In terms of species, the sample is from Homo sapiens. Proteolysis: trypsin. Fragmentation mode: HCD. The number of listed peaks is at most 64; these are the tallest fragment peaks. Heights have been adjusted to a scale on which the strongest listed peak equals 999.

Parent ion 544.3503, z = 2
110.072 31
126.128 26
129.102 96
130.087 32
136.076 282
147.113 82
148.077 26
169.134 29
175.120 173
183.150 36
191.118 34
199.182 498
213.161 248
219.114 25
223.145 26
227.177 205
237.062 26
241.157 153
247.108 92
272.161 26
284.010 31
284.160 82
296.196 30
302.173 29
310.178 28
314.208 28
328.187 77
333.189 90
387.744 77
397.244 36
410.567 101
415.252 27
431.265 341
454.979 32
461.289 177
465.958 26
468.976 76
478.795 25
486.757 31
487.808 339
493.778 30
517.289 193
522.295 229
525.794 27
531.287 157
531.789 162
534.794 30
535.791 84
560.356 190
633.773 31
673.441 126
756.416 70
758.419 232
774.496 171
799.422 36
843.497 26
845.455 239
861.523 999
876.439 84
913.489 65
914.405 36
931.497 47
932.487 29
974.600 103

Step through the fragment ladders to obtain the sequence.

Taking the precursor at m/z 544.3503 with its charge of 2+, we get a neutral mass of 1086.686 Da.

Start at 19.018 (water plus a proton) and follow the y series from the C-terminus:
y1 175.120: +156.102 = R
y3 333.189: +158.069 = maybe A + S, or G + T; order not shown
y4 461.289: +128.100 = K
y5 560.356: +99.067 = V
y6 673.441: +113.085 = L/I
y7 774.496: +101.055 = T
y8 861.523: +87.027 = S
y9 974.600: +113.077 = L/I
Gap from the last y ion to MH+: 113.09 = L/I

b ladder from the N-terminus, baseline proton = 1.007:
b2 227.177: +226.170 = a mass that would fit L/I + L/I
b3 314.208: +87.031 = S
b4 415.252: +101.044 = T

That gives LLSTLVK<gap 158.069>R; these steps do not settle the rest. Mass does not tell L from I, so L stands for either.

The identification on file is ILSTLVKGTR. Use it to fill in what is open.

158.069 = GT (calculated 158.069)
Total: 1086.676 Da calculated, 1086.686 Da from the precursor.

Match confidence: very high, 99%
Explained peaks: 175.12 (y1); 199.18 (a2); 213.16 (internal LV); 227.18 (b2); 284.16 (internal LST-H2O); 296.20 (b3-H2O); 302.17 (internal LST); 314.21 (b3); 333.19 (y3); 387.74 (y7^2); 397.24 (b4-H2O); 415.25 (b4); 431.27 (y8^2); 461.29 (y4); 478.80 (y9-H2O^2); 487.81 (y9^2); 560.36 (y5); 673.44 (y6); 774.50 (y7); 843.50 (y8-H2O); 861.52 (y8); 974.60 (y9)